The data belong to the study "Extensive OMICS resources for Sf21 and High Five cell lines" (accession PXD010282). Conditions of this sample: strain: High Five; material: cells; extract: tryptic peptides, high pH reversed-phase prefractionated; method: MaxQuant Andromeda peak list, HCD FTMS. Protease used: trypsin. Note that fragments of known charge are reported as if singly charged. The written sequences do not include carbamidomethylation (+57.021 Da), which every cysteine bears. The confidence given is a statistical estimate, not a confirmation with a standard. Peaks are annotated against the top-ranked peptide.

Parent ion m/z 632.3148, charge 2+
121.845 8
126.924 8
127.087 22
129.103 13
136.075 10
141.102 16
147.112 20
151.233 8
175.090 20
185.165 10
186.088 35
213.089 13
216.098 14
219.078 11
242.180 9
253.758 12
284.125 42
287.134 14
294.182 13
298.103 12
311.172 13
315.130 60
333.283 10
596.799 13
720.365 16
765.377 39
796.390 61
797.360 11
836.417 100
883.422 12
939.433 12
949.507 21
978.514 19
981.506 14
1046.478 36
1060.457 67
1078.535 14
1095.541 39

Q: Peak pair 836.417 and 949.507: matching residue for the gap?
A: A gap of 113.090 fits leucine or isoleucine (L/I), residue mass 113.084.

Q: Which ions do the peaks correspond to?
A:
147.112	y(1) +K
765.377	y(7)
836.417	y(8) +A
949.507	y(9) +I
1078.535	y(10) +E
596.799	y(11)^2 +N
186.088	b(2) +AN
315.130	b(3) +E
129.103	y(1)-H2O
298.103	b(3)-NH3
287.134	a(3)

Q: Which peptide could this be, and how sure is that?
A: ANEIASTMAIDK, high, 99%